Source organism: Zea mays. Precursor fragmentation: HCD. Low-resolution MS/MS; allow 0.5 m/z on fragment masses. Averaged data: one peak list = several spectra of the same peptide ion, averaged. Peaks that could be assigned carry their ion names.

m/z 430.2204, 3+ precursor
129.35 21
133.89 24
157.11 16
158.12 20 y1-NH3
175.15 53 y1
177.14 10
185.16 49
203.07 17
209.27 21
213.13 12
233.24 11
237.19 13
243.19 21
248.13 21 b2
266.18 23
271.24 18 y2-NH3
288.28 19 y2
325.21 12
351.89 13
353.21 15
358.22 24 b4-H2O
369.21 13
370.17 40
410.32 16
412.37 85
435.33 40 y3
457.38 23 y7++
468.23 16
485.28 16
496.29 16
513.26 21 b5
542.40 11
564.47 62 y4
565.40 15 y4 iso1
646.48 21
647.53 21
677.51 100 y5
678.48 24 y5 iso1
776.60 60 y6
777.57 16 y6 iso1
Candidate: C(cam)SGAHVLEFLR
How sure: high, 99%
Monoisotopic mass: 1287.6394 Da | Matched intensity: 49%